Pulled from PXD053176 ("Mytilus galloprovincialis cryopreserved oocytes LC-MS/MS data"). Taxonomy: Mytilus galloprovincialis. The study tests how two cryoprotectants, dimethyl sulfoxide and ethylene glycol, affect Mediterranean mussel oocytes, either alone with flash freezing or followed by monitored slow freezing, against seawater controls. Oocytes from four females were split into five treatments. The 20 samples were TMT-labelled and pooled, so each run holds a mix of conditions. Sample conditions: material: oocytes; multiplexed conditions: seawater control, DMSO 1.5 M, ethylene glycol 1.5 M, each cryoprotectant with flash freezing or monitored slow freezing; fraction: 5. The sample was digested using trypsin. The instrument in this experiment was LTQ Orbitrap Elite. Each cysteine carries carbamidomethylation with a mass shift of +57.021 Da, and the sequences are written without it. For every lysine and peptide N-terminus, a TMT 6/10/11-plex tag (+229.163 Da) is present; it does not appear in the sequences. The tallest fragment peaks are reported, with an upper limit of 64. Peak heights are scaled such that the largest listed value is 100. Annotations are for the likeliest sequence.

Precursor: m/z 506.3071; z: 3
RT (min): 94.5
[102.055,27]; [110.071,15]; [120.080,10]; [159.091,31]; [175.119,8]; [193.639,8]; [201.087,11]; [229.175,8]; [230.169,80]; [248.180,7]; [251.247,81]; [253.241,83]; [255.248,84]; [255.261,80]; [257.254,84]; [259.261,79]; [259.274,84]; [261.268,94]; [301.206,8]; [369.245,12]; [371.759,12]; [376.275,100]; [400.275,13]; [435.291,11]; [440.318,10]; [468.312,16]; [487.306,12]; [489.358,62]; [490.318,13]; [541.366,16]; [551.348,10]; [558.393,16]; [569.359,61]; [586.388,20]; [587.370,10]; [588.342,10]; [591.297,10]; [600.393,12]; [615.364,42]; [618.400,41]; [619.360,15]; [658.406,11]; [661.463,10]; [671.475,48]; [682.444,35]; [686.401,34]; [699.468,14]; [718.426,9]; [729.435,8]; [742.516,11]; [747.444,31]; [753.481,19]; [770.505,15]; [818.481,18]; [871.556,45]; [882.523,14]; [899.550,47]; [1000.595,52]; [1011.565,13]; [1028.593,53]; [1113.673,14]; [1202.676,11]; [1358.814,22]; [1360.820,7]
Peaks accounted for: 376.28 is y1 +K | 490.32 is y2 +N | 619.36 is y3 +E | 718.43 is y4 +V | 301.21 is b1 +A | 400.28 is b2 +V | 487.31 is b3 +S | 615.36 is b4 +Q | 686.40 is b5 +A | 587.37 is a4 | 658.41 is a5 | 102.06 is imm E | 230.17 is cleaved tag
Ranked matches: {"AVSQAIVENK": 0.90}
Modifications: only the fixed ones | Formula: C61[13C]8H119N15[15N]2O20 | Calculated mass: 1515.9026 Da | Share of listed intensity explained: 19% | Bond coverage: 9 of 9 | Neutral mass: 1515.899 Da | Stretches of unproven order: none
Further peaks fit a co-eluting peptide: RVTLAEELK, charge 3, m/z 506.32; its peaks: 489.36 is y2 | 586.39 is b3 | 618.40 is y3 | 699.47 is b4 | 747.44 is y4 | 770.51 is b5 | 818.48 is y5 | 899.55 is b6 | 1028.59 is b7